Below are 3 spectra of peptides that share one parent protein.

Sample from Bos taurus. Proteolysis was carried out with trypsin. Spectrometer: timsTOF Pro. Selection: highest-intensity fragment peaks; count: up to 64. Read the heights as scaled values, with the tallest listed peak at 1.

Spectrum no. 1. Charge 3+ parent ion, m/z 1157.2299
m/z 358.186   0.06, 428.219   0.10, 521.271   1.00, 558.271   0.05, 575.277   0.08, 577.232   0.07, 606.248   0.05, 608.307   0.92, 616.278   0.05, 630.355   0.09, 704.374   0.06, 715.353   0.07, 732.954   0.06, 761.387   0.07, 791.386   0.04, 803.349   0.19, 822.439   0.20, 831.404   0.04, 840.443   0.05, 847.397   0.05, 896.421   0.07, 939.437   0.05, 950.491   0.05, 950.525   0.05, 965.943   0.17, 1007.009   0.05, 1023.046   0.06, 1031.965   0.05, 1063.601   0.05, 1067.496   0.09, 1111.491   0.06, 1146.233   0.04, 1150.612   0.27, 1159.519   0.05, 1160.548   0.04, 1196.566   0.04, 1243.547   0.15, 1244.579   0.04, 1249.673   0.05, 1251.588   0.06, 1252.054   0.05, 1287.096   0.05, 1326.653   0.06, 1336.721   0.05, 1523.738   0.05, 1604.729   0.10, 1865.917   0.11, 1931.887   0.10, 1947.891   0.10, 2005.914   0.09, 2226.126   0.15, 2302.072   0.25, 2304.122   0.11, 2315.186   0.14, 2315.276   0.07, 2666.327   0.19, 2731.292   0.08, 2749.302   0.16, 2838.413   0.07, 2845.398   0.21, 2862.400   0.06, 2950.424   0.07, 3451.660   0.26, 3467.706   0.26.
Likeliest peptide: NIEAFGGDPDNITLFGESAGGASVSLQTLSPYNK
Probability: 99%
Labelled peaks: 428.219 [b4] | 521.271 [y4] | 575.277 [b5] | 608.307 [y5] | 704.374 [y13^2] | 761.387 [y15^2] | 822.439 [y7] | 840.443 [y17^2] | 950.491 [y8] | 1007.009 [y20^2] | 1150.612 [y10] | 1243.547 [b12] | 1249.673 [y11] | 1336.721 [y12] | 1604.729 [b15] | 1865.917 [y19] | 1931.887 [b19-17] | 2005.914 [b20] | 2302.072 [b24-18] | 2666.327 [y26] | 2731.292 [b28-18] | 2749.302 [b28] | 2838.413 [y28] | 2845.398 [b29-17] | 2862.400 [b29]

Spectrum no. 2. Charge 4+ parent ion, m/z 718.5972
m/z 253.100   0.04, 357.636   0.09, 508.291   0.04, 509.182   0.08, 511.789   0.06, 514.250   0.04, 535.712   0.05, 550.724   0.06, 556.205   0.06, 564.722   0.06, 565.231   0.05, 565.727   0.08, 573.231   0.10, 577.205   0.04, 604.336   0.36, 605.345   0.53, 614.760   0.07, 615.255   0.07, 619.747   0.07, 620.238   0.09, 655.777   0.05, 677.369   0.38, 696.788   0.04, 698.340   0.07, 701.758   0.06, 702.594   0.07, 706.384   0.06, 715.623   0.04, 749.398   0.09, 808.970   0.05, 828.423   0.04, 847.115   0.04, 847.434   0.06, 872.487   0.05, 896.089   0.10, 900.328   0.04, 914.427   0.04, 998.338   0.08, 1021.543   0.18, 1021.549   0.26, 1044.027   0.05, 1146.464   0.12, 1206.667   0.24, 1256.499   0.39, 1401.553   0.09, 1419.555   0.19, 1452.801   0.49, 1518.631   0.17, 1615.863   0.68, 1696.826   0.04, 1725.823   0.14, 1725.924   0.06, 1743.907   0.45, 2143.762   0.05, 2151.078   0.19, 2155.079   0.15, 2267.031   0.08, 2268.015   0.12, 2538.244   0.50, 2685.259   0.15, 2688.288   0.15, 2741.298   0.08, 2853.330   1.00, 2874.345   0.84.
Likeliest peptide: WM[Oxidation]GADHADDLQYVFGKPFATPLGYR
Probability: 98%
Labelled peaks: 357.636 [b6^2] | 508.291 [y4] | 564.722 [b10^2] | 577.205 [b5] | 605.345 [y5] | 619.747 [b11-18^2] | 620.238 [b11-17^2] | 677.369 [y12^2] | 702.594 [p-64^4] | 706.384 [y6] | 900.328 [b8] | 1021.549 [y9] | 1044.027 [y18^2] | 1206.667 [y11] | 1256.499 [b11] | 1401.553 [b12-18] | 1419.555 [b12] | 1452.801 [y13] | 1518.631 [b13] | 1615.863 [y14] | 1725.924 [y15-18] | 1743.907 [y15] | 2267.031 [b20] | 2268.015 [b20 isotope] | 2538.244 [y23] | 2685.259 [y24]

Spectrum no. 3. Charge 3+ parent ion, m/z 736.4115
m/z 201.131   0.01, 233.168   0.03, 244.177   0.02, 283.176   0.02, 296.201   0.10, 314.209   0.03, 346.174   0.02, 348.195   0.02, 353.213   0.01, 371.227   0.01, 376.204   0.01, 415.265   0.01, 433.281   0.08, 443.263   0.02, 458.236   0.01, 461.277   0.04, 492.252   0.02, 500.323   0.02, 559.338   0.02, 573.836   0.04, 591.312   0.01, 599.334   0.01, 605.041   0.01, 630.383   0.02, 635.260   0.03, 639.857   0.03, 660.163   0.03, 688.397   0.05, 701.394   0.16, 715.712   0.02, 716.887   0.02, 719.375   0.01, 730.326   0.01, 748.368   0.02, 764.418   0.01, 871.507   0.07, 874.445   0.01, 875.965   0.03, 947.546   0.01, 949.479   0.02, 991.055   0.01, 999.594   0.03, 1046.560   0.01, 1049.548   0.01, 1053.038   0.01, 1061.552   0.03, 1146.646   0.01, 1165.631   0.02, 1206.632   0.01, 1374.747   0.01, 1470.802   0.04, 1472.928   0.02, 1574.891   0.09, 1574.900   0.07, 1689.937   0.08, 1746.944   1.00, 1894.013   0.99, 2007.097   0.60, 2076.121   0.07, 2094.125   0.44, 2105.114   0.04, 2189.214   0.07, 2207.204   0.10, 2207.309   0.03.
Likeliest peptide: LSLFGDSIDIFKGIPFAAAPK
Probability: 99%
Labelled peaks: 296.201 [b3-18] | 314.209 [b3] | 348.195 [internal SLF] | 433.281 [a4] | 443.263 [b4-18] | 458.236 [internal PFAAA] | 461.277 [b4] | 573.836 [y11^2] | 630.383 [y12^2] | 701.394 [y7] | 871.507 [y9] | 875.965 [b16^2] | 999.594 [y10] | 1061.552 [b10] | 1146.646 [y11] | 1574.891 [y15] | 1689.937 [y16] | 1746.944 [y17] | 1894.013 [y18] | 2007.097 [y19] | 2076.121 [y20-18] | 2094.125 [y20] | 2207.204 [p]

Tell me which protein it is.
Bile salt-activated lipase (CEL, P30122).

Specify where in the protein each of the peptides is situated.
LSLFGDSIDIFKGIPFAAAPK (38-58), NIEAFGGDPDNITLFGESAGGASVSLQTLSPYNK (195-228), WMGADHADDLQYVFGKPFATPLGYR (448-472).

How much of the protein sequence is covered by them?
Covered: 80 of 597 residues = 13%.